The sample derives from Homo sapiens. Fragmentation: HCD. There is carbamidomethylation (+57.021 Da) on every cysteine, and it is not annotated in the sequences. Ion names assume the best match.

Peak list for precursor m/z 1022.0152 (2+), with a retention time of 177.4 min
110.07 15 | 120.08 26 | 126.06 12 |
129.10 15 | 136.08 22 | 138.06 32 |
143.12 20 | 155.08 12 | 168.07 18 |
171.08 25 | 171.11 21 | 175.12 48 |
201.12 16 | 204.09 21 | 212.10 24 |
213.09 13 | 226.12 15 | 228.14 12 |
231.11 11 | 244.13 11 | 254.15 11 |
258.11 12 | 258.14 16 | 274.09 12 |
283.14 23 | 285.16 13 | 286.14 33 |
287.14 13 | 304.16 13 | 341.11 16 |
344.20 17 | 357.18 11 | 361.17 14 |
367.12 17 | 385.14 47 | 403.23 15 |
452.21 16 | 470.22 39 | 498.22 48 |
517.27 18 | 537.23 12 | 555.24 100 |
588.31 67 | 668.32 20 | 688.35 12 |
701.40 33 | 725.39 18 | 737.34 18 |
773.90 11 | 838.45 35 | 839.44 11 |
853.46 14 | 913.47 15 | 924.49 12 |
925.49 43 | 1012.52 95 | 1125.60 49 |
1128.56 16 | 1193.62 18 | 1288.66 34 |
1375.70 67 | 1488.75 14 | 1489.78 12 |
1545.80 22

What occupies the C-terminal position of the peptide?
That is arginine (R).

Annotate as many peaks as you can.
y1 +R at 175.12 | y2 +E at 304.16 | y3 +V at 403.23 | y4 +N at 517.27 | y5 +A at 588.31 | y6 +I at 701.40 | y7 +H at 838.45 | y8 +S at 925.49 | y9 +S at 1012.52 | y10 +L at 1125.60 | y11 +Y at 1288.66 | y12 +S at 1375.70 | y12 2+ at 688.35 | y14 +GL at 1545.80 | b2 +[-17.0265]-QT at 213.09 | b4 +DG at 385.14 | b5 +L at 498.22 | b6 +G at 555.24 | b7 +L at 668.32 | y2-NH3 at 287.14 | b4-H2O at 367.12 | b6-H2O at 537.23 | b8-H2O at 737.34 | a5 at 470.22 | int GL-CO at 143.12 | int GL at 171.11 | int LS at 201.12 | int GLG at 228.14 | int GLS at 258.14 | int ANV at 285.16 | int DGL at 286.14 | imm H at 110.07 | imm Y at 136.08

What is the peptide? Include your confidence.
[-17.0265]-QTDGLGLSYLSSHIANVER (very high, 99%)

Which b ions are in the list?
b2, b4, b5, b6 and b7.

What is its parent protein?
Gelsolin (GSN, P06396), residues 401 to 419.